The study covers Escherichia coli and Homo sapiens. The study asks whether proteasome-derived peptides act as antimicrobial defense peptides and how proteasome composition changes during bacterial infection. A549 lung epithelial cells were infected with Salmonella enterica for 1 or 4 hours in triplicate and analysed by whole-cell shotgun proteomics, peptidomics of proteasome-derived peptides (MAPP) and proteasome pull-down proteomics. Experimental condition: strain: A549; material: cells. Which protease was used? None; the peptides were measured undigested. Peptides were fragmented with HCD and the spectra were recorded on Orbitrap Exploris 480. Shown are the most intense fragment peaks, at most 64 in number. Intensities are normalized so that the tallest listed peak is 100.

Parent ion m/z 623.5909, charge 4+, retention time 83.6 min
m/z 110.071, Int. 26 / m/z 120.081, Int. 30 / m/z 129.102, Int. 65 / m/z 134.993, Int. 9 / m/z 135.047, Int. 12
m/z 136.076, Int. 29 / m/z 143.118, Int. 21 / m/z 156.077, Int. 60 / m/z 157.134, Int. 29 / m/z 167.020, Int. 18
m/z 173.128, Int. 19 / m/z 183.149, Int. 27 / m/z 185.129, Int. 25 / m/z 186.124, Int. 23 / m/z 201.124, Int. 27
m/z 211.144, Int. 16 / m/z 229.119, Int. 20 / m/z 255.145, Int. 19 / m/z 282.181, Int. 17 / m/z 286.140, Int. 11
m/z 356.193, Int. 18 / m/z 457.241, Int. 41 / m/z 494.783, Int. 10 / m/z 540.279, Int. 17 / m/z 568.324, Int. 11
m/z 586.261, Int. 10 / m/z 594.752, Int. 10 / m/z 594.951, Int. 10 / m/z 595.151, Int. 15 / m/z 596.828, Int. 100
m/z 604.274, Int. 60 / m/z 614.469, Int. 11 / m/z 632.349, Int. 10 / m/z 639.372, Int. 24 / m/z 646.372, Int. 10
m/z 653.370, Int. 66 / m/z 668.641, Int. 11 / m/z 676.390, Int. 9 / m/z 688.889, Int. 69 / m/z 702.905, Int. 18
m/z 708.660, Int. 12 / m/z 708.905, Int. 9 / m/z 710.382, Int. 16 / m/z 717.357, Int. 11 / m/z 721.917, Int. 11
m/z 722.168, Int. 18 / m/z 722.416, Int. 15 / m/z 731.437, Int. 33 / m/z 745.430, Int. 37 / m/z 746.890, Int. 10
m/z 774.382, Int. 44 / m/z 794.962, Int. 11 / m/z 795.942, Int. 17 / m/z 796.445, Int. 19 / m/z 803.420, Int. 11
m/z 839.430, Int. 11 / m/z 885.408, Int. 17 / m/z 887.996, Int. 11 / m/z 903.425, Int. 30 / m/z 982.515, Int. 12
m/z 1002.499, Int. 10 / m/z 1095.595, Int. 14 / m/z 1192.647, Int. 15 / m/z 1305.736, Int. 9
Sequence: LAPLAKVIHDNFGIVEGLM(ox)TTVH (almost certain, 99%)
Elemental formula: C113H183N29O32S | Error: +1.6 ppm | Intensity explained: 44% | Bond coverage: 12 of 22 | Source protein: Glyceraldehyde-3-phosphate dehydrogenase (GAPDH, P04406) | Position in protein: 157-179 | Species: Homo sapiens | Observed mass: 2490.334 Da
Annotated peaks: y1+ = 156.077; y2+ = 255.145; y3+ = 356.193; y4+ = 457.241; y5+ = 604.274; y6+ = 717.357; y7+ = 774.382; y8+ = 903.425; y9+ = 1002.499; b2+ = 185.129; b3+ = 282.181; b13++ = 688.889; b14++ = 745.430; b15++ = 794.962; b17++ = 887.996; y5-CH4SO+ = 540.279; y5-H2O+ = 586.261; y7-CH4SO+ = 710.382; y8-CH4SO+ = 839.430; y8-H2O+ = 885.408; a2+ = 157.134; int VEG = 286.140; immonium H = 110.071; immonium F = 120.081